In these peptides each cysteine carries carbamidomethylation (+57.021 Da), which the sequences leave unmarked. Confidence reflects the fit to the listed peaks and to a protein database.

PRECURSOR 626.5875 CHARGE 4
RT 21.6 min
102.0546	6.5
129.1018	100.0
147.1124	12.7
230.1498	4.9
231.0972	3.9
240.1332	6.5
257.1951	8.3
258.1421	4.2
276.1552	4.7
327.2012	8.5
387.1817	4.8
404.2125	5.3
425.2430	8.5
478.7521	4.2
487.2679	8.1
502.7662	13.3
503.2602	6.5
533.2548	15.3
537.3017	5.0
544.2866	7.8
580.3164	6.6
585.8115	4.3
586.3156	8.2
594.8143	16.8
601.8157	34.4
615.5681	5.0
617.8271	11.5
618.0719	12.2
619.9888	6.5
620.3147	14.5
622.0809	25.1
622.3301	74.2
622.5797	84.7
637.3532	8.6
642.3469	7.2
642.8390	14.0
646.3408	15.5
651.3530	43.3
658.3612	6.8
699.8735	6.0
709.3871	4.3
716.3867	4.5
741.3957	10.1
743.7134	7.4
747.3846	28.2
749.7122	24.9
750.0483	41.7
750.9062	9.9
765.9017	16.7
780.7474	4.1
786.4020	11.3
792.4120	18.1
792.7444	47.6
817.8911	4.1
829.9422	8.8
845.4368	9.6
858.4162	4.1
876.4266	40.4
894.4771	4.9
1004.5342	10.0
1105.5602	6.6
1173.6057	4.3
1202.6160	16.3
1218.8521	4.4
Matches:
1. KKTETQEKNTLPTKETIEQEK (99%)
Modifications: none | Precursor error: +1.3 ppm | Cleavages seen: 17 of 20 | Taxon: Homo sapiens | Neutral mass: 2502.321 Da | Residues whose order the peaks leave open: T3-Q6
Ions assigned: y1 at 147.1124 | y2 at 276.1552 | y3 at 404.2125 | y4 at 533.2548 | y5 at 646.3408 | y6 at 747.3846 | y7 at 876.4266 | y8 at 1004.5342 | y8++ at 502.7662 | y9 at 1105.5602 | y10 at 1202.6160 | y10++ at 601.8157 | y11++ at 658.3612 | y13++ at 765.9017 | y14++ at 829.9422 | y15++ at 894.4771 | y19+++ at 749.7122 | y20+++ at 792.4120 | b2 at 257.1951 | b2++ at 129.1018 | b6 at 716.3867 | b7 at 845.4368 | b8++ at 487.2679 | b9++ at 544.2866 | b10++ at 594.8143 | b11++ at 651.3530 | b12++ at 699.8735 | b15+++ at 586.3156 | b20+++ at 786.4020 | y2-H2O at 258.1421 | y3-NH3 at 387.1817 | y7-H2O at 858.4162 | b8-NH3++ at 478.7521 | b10-H2O++ at 585.8115 | b11-H2O++ at 642.3469 | b11-NH3++ at 642.8390 | b13-H2O++ at 741.3957 | p-H2O++++ at 622.0809 | p-NH3++++ at 622.3301 | int(KT) at 230.1498 | int(TE) at 231.0972 | int(PTK) at 327.2012 | immonium E at 102.0546 | p-NH3++++ M+1 at 622.5797 | y19+++ M+1 at 750.0483 | y20+++ M+1 at 792.7444

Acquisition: Derived from Homo sapiens. Fragmentation: HCD.